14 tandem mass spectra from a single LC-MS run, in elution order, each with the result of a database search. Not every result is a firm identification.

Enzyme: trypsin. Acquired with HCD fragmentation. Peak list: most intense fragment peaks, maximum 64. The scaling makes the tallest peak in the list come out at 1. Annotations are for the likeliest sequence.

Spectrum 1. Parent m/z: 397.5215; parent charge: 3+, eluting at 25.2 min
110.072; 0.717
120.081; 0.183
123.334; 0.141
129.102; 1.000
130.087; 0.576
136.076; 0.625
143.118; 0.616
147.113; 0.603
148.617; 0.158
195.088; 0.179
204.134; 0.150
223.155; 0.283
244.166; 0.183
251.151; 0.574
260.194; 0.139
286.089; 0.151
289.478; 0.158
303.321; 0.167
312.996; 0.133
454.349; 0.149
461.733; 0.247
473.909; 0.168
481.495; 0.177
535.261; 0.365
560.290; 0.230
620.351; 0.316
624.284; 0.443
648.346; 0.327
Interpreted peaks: -
Match: unknown
Precursor neutral mass: 1189.543 Da

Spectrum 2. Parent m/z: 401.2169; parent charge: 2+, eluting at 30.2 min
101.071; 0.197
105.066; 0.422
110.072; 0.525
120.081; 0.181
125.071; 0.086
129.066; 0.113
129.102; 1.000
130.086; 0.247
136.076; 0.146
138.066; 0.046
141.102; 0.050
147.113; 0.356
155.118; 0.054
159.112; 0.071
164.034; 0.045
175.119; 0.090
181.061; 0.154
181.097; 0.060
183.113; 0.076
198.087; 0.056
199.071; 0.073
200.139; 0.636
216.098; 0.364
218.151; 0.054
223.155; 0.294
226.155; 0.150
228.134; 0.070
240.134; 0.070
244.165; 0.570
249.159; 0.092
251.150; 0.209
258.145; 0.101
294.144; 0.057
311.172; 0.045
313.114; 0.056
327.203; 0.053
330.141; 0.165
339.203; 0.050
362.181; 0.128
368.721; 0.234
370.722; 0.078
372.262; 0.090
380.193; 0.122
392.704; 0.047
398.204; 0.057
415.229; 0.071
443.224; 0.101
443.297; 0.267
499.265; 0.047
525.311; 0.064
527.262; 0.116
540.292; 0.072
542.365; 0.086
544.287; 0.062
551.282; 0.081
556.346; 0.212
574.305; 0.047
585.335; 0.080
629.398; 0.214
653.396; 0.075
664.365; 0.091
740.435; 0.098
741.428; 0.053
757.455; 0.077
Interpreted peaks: -
Match: unidentified
Precursor neutral mass: 800.419 Da

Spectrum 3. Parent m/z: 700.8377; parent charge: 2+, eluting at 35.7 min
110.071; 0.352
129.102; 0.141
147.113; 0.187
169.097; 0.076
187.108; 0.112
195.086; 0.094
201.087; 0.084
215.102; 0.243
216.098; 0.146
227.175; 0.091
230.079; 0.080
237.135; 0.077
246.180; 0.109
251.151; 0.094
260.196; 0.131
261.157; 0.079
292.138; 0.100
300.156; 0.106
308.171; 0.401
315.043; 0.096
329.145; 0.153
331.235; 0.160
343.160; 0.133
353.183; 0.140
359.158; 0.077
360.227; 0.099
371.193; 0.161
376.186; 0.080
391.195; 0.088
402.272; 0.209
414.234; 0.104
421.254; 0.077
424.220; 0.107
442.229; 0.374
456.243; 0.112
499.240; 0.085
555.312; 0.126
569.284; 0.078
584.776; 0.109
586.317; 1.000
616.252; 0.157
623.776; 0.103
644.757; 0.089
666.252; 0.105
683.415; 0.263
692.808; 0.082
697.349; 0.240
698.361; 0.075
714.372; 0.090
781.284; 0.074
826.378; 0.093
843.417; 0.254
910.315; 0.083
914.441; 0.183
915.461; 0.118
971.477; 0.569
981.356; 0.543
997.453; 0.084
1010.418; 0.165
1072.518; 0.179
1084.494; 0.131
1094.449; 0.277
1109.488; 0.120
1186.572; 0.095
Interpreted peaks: -
Match: unassigned
Precursor neutral mass: 1399.661 Da
Some peaks fit a peptide that may have been co-isolated: IGHLAEDC[Carbamidomethyl]DSER (2+), giving b3 308.17, y3 391.20, b4 421.25, y5 666.25, y7 910.32, y8 981.36, y9 1094.45

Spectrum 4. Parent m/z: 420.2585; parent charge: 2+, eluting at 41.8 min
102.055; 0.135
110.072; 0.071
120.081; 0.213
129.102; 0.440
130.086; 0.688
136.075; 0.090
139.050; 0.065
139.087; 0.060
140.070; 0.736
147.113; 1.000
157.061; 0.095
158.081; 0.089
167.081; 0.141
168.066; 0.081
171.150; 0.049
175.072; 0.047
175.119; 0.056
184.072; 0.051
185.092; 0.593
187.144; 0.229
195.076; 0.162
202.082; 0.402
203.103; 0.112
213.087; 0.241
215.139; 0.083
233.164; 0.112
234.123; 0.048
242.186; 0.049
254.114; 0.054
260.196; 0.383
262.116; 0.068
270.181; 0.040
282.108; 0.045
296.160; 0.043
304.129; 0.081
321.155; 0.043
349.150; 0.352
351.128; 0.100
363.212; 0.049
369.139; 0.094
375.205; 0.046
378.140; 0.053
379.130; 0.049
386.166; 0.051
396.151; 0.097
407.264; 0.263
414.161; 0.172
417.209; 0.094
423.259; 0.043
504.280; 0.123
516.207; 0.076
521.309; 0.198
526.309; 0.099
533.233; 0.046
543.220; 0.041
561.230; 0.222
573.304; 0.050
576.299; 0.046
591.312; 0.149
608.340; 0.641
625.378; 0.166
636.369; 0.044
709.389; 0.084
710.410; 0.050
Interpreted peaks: -
Match: unassigned
Precursor neutral mass: 838.502 Da

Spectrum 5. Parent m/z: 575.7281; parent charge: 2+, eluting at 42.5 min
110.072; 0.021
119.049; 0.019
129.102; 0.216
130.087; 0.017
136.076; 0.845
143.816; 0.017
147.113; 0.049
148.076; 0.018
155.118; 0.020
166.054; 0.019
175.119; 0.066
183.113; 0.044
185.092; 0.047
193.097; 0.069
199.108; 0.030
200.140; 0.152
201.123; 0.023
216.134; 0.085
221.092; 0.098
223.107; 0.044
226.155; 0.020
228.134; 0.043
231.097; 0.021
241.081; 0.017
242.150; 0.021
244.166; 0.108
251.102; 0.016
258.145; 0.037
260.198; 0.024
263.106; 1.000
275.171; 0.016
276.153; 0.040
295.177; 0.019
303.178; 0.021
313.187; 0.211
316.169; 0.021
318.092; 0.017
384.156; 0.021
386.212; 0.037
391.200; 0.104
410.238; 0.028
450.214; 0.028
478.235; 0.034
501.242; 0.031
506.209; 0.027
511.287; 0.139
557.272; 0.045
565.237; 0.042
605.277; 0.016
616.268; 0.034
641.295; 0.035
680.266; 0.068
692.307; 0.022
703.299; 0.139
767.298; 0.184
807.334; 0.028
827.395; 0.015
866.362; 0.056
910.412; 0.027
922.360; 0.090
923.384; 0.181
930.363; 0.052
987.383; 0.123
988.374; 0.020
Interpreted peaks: -
Match: none found
Precursor neutral mass: 1149.442 Da

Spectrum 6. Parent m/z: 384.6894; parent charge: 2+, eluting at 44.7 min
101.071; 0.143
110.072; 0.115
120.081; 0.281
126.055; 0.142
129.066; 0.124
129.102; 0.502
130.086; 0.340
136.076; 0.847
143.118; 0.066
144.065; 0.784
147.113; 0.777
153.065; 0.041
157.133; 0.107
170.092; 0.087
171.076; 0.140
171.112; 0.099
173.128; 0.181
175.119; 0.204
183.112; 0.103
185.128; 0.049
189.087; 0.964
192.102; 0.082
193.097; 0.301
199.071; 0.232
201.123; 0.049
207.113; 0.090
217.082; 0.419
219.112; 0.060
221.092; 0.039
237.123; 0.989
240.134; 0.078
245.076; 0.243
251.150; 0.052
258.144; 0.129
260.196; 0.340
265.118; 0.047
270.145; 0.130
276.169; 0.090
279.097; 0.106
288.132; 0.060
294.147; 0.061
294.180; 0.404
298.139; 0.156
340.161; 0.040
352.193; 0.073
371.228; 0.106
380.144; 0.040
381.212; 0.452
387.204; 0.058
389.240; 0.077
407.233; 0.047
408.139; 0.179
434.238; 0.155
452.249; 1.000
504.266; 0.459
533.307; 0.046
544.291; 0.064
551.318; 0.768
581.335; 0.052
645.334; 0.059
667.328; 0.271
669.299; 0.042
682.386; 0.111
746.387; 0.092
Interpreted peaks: [(147.11, "y1 +K"), (294.18, "y2 +F"), (667.33, "y6"), (201.12, "b2 +TV"), (258.14, "b3 +G"), (129.10, "y1-H2O"), (130.09, "y1-NH3"), (276.17, "y2-H2O"), (183.11, "b2-H2O"), (240.13, "b3-H2O"), (173.13, "a2"), (120.08, "F immonium")]
Match: TVGGC[Carbamidomethyl]FK (65%)
Precursor neutral mass: 767.364 Da

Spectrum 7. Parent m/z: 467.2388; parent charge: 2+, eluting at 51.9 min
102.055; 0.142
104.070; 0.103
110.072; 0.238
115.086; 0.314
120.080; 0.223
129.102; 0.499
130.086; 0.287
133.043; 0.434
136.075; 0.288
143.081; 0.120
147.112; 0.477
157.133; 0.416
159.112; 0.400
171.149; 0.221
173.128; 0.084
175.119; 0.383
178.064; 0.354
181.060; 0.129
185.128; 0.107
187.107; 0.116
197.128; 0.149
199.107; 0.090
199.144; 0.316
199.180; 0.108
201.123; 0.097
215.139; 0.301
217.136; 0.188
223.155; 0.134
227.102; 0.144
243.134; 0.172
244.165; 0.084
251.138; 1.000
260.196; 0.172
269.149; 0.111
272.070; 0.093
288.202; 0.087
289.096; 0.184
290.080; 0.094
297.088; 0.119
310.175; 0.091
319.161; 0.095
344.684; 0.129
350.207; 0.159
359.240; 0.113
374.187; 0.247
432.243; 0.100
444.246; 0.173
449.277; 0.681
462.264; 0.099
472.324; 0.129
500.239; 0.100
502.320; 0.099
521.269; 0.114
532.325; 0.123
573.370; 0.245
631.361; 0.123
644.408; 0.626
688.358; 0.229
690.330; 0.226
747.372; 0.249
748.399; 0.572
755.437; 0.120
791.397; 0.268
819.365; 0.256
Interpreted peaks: [(147.11, "y1 +K"), (260.20, "y2 +L"), (502.32, "y4 +LE"), (631.36, "y5 +E"), (791.40, "y6 +C[Carbamidomethyl]"), (143.08, "b2 +AA"), (129.10, "y1-H2O"), (130.09, "y1-NH3"), (115.09, "a2"), (102.06, "E immonium"), (133.04, "C(cam) immonium")]
Match: AAC[Carbamidomethyl]ELELK (80%)
Precursor neutral mass: 932.463 Da

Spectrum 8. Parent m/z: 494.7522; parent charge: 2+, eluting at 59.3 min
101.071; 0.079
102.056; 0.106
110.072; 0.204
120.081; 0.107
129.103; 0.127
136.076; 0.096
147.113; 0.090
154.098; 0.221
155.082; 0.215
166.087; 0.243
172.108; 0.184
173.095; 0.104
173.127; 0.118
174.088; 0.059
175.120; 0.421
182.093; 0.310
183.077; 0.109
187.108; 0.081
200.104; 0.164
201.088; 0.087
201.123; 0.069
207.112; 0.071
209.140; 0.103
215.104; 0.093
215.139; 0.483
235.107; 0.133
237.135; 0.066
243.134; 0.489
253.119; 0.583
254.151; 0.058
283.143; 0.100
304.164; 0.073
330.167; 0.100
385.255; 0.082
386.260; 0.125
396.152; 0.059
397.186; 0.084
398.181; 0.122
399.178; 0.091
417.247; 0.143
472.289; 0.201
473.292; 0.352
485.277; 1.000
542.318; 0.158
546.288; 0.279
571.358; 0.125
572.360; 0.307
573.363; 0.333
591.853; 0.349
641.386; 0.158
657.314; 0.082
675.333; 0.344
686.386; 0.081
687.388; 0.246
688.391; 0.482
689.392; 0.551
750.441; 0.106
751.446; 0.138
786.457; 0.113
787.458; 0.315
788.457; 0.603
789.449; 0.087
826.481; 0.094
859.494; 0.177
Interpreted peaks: -
Match: no confident match
Precursor neutral mass: 987.490 Da

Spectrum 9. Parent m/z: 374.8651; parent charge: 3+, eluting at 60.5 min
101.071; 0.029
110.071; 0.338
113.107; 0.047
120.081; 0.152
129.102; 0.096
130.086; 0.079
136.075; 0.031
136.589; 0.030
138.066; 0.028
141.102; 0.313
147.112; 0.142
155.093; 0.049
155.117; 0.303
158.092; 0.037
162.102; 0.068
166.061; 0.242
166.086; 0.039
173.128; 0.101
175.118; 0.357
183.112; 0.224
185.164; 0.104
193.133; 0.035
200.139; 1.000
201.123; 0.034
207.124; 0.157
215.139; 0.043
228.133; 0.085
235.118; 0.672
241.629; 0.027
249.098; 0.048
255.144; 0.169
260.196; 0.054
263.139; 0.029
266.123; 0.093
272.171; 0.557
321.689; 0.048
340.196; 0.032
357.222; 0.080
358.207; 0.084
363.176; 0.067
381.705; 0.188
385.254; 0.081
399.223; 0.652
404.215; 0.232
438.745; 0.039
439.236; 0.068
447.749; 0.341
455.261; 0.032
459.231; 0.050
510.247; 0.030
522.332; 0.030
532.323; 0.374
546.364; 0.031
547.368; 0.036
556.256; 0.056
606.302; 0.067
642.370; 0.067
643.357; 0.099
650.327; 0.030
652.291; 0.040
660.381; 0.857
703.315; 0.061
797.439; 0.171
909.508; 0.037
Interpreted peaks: -
Match: unknown
Precursor neutral mass: 1121.573 Da

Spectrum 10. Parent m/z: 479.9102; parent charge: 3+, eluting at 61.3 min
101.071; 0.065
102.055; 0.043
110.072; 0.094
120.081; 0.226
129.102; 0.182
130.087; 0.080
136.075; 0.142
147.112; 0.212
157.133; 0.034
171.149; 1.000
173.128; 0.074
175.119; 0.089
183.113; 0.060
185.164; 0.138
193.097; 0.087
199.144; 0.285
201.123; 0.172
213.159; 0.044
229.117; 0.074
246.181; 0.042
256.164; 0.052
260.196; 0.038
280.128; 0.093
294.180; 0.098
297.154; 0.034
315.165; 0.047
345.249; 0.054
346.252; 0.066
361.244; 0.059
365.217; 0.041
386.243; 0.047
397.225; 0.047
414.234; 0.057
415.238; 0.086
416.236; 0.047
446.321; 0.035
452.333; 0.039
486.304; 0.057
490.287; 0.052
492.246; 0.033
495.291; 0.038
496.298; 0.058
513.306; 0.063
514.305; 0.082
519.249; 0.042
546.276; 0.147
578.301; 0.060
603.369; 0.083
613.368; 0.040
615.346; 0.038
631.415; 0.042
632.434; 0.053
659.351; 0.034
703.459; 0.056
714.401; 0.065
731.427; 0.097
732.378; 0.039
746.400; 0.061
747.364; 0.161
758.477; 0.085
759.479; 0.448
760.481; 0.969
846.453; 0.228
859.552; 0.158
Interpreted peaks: -
Match: not identified
Precursor neutral mass: 1436.709 Da

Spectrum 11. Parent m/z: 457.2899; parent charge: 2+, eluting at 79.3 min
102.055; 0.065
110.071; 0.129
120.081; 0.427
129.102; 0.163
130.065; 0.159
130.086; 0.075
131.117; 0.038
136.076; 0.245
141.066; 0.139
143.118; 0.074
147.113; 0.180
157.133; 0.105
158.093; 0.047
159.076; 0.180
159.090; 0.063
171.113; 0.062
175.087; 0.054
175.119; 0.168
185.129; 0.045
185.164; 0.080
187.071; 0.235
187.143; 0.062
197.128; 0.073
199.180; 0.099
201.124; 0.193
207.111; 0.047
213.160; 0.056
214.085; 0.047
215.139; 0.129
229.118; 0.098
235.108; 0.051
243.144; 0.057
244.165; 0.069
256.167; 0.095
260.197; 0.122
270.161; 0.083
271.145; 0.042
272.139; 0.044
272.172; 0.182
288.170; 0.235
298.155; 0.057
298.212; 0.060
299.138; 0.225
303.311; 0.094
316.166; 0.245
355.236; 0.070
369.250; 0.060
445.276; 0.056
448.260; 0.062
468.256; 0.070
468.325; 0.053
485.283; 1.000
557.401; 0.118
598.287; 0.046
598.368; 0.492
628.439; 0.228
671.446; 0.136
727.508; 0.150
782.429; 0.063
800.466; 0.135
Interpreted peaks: [(147.11, "y1 +K"), (260.20, "y2 +I"), (557.40, "y5 +LAI"), (628.44, "y6 +A"), (727.51, "y7 +V"), (187.07, "b2 +GE"), (129.10, "y1-H2O"), (130.09, "y1-NH3"), (159.08, "a2"), (102.06, "E immonium")]
Match: GEVALAIIK (85%)
Modifications: none
Monoisotopic mass: 912.5644 Da
Mass error: +0.9 ppm
Precursor neutral mass: 912.565 Da

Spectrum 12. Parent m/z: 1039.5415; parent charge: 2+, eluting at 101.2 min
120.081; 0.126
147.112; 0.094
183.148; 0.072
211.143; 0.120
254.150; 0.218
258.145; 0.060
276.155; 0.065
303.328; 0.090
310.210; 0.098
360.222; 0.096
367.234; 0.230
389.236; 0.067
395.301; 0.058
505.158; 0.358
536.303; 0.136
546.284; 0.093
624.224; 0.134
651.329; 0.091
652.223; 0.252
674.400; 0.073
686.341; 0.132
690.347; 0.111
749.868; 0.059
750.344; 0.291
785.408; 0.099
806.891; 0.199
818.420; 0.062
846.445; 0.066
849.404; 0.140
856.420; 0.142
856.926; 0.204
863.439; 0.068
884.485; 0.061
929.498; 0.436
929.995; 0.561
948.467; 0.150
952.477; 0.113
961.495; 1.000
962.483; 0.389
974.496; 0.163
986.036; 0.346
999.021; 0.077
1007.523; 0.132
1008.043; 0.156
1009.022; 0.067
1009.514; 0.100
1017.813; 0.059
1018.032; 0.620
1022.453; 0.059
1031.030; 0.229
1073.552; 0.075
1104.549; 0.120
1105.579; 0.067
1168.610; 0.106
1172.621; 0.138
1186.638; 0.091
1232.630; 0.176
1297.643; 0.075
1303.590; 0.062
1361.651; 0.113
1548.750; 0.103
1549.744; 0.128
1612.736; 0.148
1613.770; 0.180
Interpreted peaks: -
Match: unassigned
Precursor neutral mass: 2077.068 Da

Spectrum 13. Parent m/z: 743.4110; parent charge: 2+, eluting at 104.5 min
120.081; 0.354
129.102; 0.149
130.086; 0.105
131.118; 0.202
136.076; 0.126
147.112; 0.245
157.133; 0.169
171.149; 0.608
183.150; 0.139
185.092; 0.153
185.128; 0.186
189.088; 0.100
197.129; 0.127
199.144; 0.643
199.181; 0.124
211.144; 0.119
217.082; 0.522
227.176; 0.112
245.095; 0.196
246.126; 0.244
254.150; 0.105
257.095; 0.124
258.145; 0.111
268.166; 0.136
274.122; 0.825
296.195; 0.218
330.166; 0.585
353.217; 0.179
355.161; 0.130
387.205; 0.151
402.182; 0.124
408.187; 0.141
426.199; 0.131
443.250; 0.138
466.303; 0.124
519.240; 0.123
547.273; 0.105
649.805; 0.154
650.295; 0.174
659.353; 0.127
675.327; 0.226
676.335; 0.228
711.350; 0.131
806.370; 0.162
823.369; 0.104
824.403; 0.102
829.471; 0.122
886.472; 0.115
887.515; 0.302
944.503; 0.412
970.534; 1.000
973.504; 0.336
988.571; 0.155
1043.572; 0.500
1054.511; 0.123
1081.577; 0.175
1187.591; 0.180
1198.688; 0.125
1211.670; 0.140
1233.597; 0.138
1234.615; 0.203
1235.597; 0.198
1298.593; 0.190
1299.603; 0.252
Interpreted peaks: -
Match: not identified
Precursor neutral mass: 1484.807 Da

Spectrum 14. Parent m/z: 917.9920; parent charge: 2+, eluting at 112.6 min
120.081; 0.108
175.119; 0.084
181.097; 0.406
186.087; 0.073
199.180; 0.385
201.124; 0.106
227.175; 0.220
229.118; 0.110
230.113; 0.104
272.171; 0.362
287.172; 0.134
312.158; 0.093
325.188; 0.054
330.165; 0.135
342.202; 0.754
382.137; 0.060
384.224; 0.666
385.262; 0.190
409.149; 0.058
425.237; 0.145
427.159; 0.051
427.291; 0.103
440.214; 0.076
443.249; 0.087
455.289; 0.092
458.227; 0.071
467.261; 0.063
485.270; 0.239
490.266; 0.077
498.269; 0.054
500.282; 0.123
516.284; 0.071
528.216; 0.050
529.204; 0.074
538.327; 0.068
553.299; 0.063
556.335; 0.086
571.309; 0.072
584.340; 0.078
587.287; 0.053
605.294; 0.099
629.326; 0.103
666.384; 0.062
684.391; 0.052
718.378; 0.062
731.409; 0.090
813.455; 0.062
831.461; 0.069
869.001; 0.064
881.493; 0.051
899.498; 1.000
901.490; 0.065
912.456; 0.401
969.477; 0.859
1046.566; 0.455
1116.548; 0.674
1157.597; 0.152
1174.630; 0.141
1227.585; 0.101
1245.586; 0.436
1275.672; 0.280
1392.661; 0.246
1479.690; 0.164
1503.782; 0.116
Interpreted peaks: -
Match: none found
Precursor neutral mass: 1833.969 Da